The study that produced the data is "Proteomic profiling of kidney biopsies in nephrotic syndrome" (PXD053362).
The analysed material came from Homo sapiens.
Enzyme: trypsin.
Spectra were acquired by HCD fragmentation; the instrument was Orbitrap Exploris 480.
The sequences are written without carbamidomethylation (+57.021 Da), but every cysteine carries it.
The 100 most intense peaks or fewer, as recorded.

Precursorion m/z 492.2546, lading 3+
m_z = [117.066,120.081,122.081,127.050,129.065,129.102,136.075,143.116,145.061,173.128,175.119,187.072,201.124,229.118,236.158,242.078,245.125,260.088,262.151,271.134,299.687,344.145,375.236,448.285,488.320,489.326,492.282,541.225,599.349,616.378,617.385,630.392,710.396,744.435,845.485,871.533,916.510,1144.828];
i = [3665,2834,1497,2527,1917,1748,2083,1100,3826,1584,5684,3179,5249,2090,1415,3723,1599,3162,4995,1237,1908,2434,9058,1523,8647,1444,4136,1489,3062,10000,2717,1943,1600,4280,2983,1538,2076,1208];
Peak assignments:
- y1 +R, 175.119
- y2 +S, 262.151
- y3 +L, 375.236
- y4 +L, 488.320
- y5 +Q, 616.378
- y6 +Q, 744.435
- y7 +T, 845.485
- b2 +GS, 145.061
- b3 +D, 260.088
- y2-NH3, 245.125
- y5-NH3, 599.349
- y5-H2O^2, 299.687
- b2-H2O, 127.050
- b3-H2O, 242.078
- b6-H2O, 541.225
- a2, 117.066
- int. LS-CO, 173.128
- int. DA, 187.072
- int. LS, 201.124
- int. DL, 229.118
- int. DLD, 344.145
- y4 isotope, 489.326
- y5 isotope, 617.385
Interpretation: GSDLDAATQQLLSR [very high, 99%]
Modified residues: none
Formula: C60H103N19O24
Bonds covered: 9 of 13
Protein: ATP synthase F(1) complex subunit alpha, mitochondrial (ATP5F1A, P25705)
Organism: Homo sapiens
Measured neutral mass: 1473.742 Da
Specificity: one end was not made by the enzyme